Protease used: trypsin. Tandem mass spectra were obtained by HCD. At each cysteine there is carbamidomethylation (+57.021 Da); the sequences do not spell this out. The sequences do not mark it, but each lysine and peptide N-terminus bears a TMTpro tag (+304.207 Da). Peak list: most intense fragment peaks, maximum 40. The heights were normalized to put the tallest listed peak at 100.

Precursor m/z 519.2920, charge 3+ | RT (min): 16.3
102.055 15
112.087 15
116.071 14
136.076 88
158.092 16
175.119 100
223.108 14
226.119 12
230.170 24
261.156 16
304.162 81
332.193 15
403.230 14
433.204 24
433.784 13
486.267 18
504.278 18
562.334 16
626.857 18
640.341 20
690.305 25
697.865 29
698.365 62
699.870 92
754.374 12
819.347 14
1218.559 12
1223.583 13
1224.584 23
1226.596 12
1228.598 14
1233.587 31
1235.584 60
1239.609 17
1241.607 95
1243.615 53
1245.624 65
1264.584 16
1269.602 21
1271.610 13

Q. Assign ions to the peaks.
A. 175.119 is y1 +R | 304.162 is y2 +E | 433.204 is y3 +E | 690.305 is y5 +QE | 819.347 is y6 +E | 433.784 is b2^2 +KE | 562.334 is b4^2 +QE | 626.857 is b5^2 +E | 158.092 is y1-17 | 102.055 is imm(E) | 112.087 is imm(R-17)

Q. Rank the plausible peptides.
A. KEQEEER
Estimated confidence: 98%

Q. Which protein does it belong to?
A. FAS-associated factor 1 (FAF1, Q9UNN5, Homo sapiens), residues 544 to 550.

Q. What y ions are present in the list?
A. y1, y2, y3, y5 and y6.

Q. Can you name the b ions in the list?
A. b2, b4 and b5.